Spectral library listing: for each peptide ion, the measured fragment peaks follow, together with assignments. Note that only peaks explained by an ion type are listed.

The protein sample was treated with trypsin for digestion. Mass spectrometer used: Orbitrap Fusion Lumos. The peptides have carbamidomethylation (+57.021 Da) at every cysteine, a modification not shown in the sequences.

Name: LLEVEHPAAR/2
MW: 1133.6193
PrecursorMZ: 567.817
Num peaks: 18
175.119 13 y1
199.181 39 a2
201.124 7 internal-EV-CO
211.108 6 internal-EV-H2O
215.139 4 internal-LE-CO
227.176 24 b2
229.119 4 internal-EV
243.134 8 internal-LE
356.219 14 b3
397.218 6 y4-NH3
414.248 48 y4
495.222 3 internal-EVEH
551.306 57 y5
662.340 5 y6-H2O
680.350 47 y6
779.417 55 y7
891.430 9 y8-NH3
908.457 100 y8
Conf.: very strong, 99%

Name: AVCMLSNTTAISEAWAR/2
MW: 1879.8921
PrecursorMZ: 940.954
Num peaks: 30
171.112 6 b2
175.119 13 y1
246.156 5 y2
260.106 3 internal-VC
264.083 10 internal-CM-CO
292.078 16 internal-CM
331.143 53 b3
405.162 11 internal-CML
415.212 3 y3-NH3
432.234 5 y3
462.184 5 b4
503.270 20 y4
632.318 4 y5
719.346 28 y6
832.426 17 y7
903.466 26 y8
1004.515 31 y9
1087.554 3 y10-H2O
1105.558 27 y10
1201.590 5 y11-H2O
1202.593 5 y11-NH3
1219.599 37 y11
1288.628 7 y12-H2O
1289.621 27 y12-NH3
1306.635 100 y12
1401.718 6 y13-H2O
1402.687 8 y13-NH3
1419.709 24 y13
1533.740 4 y14-NH3
1550.765 27 y14
Conf.: very strong, 99%

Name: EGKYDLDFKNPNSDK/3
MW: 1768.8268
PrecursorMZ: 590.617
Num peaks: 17
120.080 29 imm(F)
129.102 100 y1-H2O
130.086 15 y1-NH3
136.075 39 imm(Y)
147.112 29 y1
349.170 15 y3
460.219 12 b4-H2O
463.217 10 y4
560.269 63 y5
575.248 22 b5-H2O
638.293 15 y11-NH3²⁺
657.286 8 y6-NH3
674.311 39 y6
785.370 11 y7-NH3
802.393 12 y7
803.363 17 b7-H2O
949.471 13 y8
Conf.: very strong, 99%